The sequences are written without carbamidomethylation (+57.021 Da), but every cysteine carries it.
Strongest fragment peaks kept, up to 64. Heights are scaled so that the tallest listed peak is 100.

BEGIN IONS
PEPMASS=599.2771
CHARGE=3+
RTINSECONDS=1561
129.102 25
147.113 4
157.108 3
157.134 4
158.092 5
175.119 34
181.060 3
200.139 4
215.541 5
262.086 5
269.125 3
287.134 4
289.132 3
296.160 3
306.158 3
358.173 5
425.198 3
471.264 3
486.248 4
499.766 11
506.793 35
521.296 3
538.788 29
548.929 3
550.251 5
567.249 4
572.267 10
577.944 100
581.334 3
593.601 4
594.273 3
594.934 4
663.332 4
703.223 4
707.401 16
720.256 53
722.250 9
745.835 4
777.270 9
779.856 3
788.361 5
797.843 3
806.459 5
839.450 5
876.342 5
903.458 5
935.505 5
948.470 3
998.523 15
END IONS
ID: RCCQDGVTRLPM[+15.9949]MR (prob. 99%)
Modifications: oxidation on M12 | Formula: C69H122N26O22S4 | Calculated mass: 1794.8110 Da | Precursor error: -0.8 ppm | Intensity explained: 57% | Cleavages seen: 7 of 13 | Order not shown by the fragments: R1-D5, T8-R9, P11-M12
Annotation:
- y(1), 175.119
- y(2), 306.158
- y(4), 550.251
- y(5), 663.332
- y(9)++, 538.788
- b(5), 720.256
- b(6), 777.270
- b(7), 876.342
- b(9)++, 567.249
- b(12)++, 745.835
- y(1)-H2O, 157.108
- y(1)-NH3, 158.092
- y(2)-NH3, 289.132
- y(4)-CH4SO, 486.248
- y(7)-NH3, 903.458
- b(5)-NH3, 703.223
- p-CH4SO+++, 577.944
- p-NH3+++, 593.601

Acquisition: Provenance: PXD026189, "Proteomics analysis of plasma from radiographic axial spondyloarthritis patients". Organism(s): Homo sapiens. Experimental condition: material: depleted plasma; treatment: adalimumab; clinical group: axial spondyloarthritis, non-responder. The protease here was trypsin. Source instrument: Q Exactive HF.